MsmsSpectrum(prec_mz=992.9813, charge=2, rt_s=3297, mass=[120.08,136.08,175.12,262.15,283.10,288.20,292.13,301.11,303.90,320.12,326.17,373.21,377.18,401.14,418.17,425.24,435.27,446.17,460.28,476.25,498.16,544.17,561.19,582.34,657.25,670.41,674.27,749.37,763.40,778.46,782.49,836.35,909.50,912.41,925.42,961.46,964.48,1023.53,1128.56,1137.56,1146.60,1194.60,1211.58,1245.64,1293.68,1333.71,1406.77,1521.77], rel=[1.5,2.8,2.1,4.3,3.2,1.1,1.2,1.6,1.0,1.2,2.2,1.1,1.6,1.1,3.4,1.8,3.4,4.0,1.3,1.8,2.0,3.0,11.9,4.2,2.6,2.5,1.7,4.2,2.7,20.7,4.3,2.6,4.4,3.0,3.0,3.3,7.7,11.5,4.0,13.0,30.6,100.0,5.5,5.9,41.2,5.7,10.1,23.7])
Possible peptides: {"EGNYDLVGNNMPVFFIR": "99%"}
PTMs: none; Formula: C90H133N23O26S; Calculated monoisotopic mass: 1983.9513 Da; Precursor mass error: -1.6 ppm; Protein match: catalase (PPAR00522_LOCUS17514, A0A7S0VC05); Neutral mass: 1983.948 Da; Residues whose order the peaks leave open: E1-N3, G8-N10, P12-V13
What each peak is: 175.12 = y1, 288.20 = y2, 435.27 = y3, 582.34 = y4, 778.46 = y6, 909.50 = y7, 1194.60 = y10, 1293.68 = y11, 1406.77 = y12, 1521.77 = y13, 301.11 = b3, 283.10 = b3-H2O, 446.17 = b4-H2O, 561.19 = b5-H2O, 674.27 = b6-H2O, 120.08 = imm F, 136.08 = imm Y

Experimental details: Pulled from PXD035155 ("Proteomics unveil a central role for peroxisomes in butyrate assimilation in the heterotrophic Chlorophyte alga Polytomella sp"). Source species: Polytomella sp. SAG 198.80. Sample details: strain: SAG 198.80; material: cells; medium: HBP medium with butyrate (1 gC/L); time: exponential growth phase. Proteins were subjected to digestion with trypsin. The instrument used was Q Exactive HF.